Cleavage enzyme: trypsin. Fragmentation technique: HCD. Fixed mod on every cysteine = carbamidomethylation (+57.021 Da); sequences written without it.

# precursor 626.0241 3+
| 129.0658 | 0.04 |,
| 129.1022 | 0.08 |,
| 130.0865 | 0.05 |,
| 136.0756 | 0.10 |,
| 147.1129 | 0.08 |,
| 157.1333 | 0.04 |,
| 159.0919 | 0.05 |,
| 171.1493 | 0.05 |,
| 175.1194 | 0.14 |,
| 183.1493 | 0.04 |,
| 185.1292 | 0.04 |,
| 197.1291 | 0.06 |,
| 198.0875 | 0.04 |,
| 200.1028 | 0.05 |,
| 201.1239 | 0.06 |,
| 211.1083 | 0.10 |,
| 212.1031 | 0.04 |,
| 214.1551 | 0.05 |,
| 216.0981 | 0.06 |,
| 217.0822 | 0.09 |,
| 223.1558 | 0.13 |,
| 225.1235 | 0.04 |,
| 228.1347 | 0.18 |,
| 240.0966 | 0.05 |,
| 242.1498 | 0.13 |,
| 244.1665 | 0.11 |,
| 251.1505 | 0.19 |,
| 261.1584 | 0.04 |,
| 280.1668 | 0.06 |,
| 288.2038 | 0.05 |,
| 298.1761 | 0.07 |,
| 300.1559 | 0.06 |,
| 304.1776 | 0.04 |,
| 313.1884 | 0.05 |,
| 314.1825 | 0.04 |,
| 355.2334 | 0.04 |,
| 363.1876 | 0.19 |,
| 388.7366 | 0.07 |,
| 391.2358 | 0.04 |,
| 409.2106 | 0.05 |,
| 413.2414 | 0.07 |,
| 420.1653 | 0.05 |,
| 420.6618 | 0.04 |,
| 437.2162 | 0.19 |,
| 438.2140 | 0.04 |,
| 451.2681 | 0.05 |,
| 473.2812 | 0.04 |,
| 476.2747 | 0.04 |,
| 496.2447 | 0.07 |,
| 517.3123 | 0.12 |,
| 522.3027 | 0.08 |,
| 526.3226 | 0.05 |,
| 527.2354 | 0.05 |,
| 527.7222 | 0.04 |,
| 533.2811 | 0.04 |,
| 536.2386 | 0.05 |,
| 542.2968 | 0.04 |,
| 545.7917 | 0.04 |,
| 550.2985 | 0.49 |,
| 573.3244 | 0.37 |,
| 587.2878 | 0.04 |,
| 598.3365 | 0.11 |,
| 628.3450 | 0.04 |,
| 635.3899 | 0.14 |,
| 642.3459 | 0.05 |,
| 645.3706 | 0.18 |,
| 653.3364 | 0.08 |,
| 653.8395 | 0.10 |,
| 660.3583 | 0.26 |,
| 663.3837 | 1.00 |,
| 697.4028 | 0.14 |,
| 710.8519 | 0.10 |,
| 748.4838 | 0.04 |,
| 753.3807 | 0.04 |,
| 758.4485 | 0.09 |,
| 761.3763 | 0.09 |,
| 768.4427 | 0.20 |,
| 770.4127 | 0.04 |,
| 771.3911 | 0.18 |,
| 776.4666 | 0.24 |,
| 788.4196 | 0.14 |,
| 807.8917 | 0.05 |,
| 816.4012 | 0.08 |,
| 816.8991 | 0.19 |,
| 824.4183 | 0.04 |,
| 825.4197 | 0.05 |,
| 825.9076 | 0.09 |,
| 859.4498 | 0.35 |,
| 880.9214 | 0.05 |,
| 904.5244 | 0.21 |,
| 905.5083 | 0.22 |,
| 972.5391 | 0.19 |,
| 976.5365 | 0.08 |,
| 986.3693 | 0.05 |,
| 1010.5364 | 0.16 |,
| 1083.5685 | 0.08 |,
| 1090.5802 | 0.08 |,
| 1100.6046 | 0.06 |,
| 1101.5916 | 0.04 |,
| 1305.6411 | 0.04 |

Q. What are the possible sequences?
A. HIADLLIQLAQSPLSEK
Confidence in the match: very strong, 99%
Also possible: nothing close

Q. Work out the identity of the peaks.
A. 129.1022: y1-H2O | 130.0865: y1-NH3 | 147.1129: y1 | 157.1333: internal-IA-CO | 185.1292: internal-IA | 198.0875: internal-QS-H2O | 200.1028: internal-AQ | 201.1239: internal-LS | 214.1551: internal-IQ-CO | 216.0981: internal-QS | 217.0822: internal-SE | 223.1558: a2 | 242.1498: internal-IQ | 251.1505: b2 | 280.1668: internal-SPL-H2O | 298.1761: internal-SPL | 300.1559: internal-IAD | 304.1776: b3-H2O | 313.1884: internal-QLA | 355.2334: internal-LIQ | 363.1876: y3 | 388.7366: b7^2 | 413.2414: internal-IADL | 437.2162: b4 | 476.2747: y4 | 522.3027: a5 | 550.2985: b5 | 573.3244: y5 | 598.3365: y11-H2O^2 | 635.3899: a6 | 642.3459: y6-H2O | 645.3706: b6-H2O | 660.3583: y6 | 663.3837: b6 | 758.4485: b7-H2O | 770.4127: y7-H2O | 771.3911: y7-NH3 | 776.4666: b7 | 788.4196: y7 | 859.4498: y8 | 904.5244: b8 | 972.5391: y9 | 1083.5685: y10-NH3 | 1100.6046: y10

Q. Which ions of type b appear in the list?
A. b2, b4, b5, b6, b7 and b8.

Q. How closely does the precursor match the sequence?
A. From the calculated m/z, 626.0228, an error of +2.1 ppm follows.